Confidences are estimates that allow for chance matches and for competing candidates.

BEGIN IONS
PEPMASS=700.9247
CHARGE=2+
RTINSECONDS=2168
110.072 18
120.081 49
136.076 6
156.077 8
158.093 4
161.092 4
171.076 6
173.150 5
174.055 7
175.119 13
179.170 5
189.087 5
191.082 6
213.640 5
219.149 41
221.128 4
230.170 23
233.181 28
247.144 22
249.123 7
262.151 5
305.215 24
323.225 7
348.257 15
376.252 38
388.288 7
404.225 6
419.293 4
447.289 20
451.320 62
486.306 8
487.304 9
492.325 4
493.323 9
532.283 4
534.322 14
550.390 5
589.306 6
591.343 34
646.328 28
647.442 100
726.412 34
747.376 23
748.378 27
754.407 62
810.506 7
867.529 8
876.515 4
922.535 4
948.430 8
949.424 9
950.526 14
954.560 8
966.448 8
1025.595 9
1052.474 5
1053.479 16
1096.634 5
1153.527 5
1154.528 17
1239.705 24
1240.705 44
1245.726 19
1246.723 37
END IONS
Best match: (tmtpro)-AASGYPVK(tmtpro) (0.99)
Elemental formula: C52[13C]14H107N11[15N]4O17; Precursor mass error: +2.0 ppm; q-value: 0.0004; Organism: Homo sapiens; Order not fixed by the main ion series: none
Fragment matches: 647.442 y3; 754.407 b5; 451.320 y1; 376.252 b1; 591.343 b4; 726.412 a5; 305.215 whole tag; 447.289 b2; 348.257 a1; 534.322 b3; 950.526 b7; 1025.595 y7; 954.560 y6; 867.529 y5; 810.506 y4; 136.076 imm. Y; 550.390 y2; 922.535 a7; 419.293 a2

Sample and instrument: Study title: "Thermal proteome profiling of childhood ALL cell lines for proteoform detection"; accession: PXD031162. organism=Homo sapiens. Experimental condition: material: cells; health: childhood B cell precursor acute lymphoblastic leukemia; extract: soluble protein after heat treatment; fraction: 55. The proteins were cleaved with trypsin. For these measurements the instrument was Q Exactive HF and fragmentation was done by HCD.